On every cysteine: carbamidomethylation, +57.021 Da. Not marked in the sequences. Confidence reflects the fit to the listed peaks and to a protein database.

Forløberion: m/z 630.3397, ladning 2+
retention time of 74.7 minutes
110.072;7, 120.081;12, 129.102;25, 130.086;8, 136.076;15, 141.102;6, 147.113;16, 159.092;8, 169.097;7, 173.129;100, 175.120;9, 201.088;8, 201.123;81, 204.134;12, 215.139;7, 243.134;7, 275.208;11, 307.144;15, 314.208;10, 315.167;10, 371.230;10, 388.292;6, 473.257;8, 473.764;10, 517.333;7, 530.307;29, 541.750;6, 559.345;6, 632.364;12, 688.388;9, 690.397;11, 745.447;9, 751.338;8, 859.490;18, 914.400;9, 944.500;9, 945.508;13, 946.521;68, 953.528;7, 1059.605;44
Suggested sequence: [-17.0265]-QTLSALKLDCK
How sure: low
Alternative assignments: LSNPDIFAPTGK - very low
Another sequence also explains some of the peaks.
Neutral mass: 1258.665 Da
Marked peaks (top candidate): 129.102 -> y1-H2O | 147.113 -> y1 | 307.144 -> y2 | 130.086 -> y1-NH3 | 953.528 -> b9
Looks chimeric with: SLLSNLDEIKK, 2+, precursor 630.36. Ions: 201.123 -> b2 | 275.208 -> y2 | 314.208 -> b3 | 388.292 -> y3 | 517.333 -> y4 | 632.364 -> y5 | 745.447 -> y6 | 859.490 -> y7 | 946.521 -> y8 | 1059.605 -> y9

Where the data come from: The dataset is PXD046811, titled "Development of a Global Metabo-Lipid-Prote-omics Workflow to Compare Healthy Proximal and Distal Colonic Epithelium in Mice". Material from Mus musculus was analysed. The sample: genotype: wild type; health: healthy. Peptides were generated by digestion with trypsin. Fragment spectra were generated by HCD and measured on Q Exactive HF-X.